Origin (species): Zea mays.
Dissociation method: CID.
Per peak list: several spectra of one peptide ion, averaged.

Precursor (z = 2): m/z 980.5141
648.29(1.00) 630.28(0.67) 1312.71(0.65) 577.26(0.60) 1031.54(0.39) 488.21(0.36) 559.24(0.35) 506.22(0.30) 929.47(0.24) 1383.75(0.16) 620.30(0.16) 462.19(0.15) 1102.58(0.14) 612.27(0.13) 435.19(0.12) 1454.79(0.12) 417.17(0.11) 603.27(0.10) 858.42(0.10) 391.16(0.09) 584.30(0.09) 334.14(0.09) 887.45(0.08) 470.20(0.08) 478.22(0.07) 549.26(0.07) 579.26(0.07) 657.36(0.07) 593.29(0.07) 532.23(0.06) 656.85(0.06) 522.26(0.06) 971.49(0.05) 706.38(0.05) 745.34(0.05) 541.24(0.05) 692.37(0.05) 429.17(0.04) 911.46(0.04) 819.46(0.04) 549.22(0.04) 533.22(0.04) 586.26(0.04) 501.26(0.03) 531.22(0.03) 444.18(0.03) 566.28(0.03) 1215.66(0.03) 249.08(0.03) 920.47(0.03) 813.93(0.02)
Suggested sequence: SVM[Oxidation]TAAAPLAPDLLAAFER
Confidence in the match: firm
Mods: oxidation on M3 | Elemental formula: C87H142N22O27S | Intensity explained: 88% | Backbone bonds with an ion: 13 of 18 | Order taken from the database: S1-V2, P11-D12, A16-R19
Peaks accounted for:
- b7, 648.29
- b7-H2O, 630.28
- y12, 1312.71
- b6, 577.26
- y9, 1031.54
- b5-H2O, 488.21
- b6-H2O, 559.24
- b5, 506.22
- b10, 929.47
- y13, 1383.75
- a7, 620.30
- y10, 1102.58
- b4, 435.19
- y14, 1454.79
- b4-H2O, 417.17
- b9, 858.42
- int M[Oxidation]TAA, 391.16
- b7-CH4SO, 584.30
- b3, 334.14
- y17++, 887.45
- a5, 478.22
- a6, 549.26
- y12++ iso1, 657.36
- y5, 593.29
- y12++, 656.85
- y4, 522.26
- p-H2O++, 971.49
- y6, 706.38
- b8, 745.34
- y13++, 692.37
- b10-H2O, 911.46
- y7, 819.46
- y11, 1215.66
- int M[Oxidation]T, 249.08
- y16++, 813.93